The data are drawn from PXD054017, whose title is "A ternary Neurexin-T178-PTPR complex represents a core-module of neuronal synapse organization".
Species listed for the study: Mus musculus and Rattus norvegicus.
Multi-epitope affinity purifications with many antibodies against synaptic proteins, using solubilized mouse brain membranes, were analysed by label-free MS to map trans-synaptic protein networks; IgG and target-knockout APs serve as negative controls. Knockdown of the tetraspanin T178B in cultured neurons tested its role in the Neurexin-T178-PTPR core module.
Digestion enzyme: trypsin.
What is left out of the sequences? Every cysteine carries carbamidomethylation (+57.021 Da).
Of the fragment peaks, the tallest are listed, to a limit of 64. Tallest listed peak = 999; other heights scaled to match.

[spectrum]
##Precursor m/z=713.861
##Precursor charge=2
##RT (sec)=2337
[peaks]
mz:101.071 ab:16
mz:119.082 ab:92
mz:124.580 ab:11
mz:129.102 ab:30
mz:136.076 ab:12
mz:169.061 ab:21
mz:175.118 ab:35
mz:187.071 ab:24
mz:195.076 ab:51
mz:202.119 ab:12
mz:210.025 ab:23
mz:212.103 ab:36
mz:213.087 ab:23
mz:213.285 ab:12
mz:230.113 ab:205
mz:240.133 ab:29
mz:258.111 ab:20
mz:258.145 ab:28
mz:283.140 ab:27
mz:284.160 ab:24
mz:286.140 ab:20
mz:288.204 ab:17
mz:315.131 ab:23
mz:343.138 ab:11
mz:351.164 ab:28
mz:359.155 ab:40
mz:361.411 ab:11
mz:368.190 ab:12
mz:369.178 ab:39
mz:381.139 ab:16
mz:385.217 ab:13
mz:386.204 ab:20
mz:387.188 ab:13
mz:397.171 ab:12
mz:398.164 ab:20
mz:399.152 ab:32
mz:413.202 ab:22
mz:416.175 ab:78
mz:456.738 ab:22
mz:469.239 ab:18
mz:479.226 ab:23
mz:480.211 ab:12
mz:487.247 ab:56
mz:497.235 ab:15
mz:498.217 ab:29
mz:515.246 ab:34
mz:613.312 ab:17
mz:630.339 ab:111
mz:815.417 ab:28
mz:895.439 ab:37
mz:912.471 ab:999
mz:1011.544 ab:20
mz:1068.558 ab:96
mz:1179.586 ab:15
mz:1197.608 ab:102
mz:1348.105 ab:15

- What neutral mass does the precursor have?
  M = (m/z − 1.00728) × 2 = 1425.707 Da.

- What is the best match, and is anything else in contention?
  TQQ[Deamidated]GVPGQPMNLR
Probability correct: 0.99

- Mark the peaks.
  y1 at 175.118; y2 at 288.204; y5 at 630.339; y7 at 815.417; y8 at 912.471; y8++ at 456.738; y9 at 1011.544; y10 at 1068.558; y11 at 1197.608; b2 at 230.113; b3 at 359.155; b4 at 416.175; b5 at 515.246; y3-NH3 at 385.217; y5-NH3 at 613.312; y8-NH3 at 895.439; b2-H2O at 212.103; b2-NH3 at 213.087; b4-H2O at 398.164; b4-NH3 at 399.152; b5-H2O at 497.235; b5-NH3 at 498.217; a2 at 202.119; a5 at 487.247; internal Q[Deamidated]G at 187.071; internal QQ[Deamidated] at 258.111; internal PGQ at 283.140; internal Q[Deamidated]GV at 286.140; internal QQ[Deamidated]G at 315.131; immonium Q at 101.071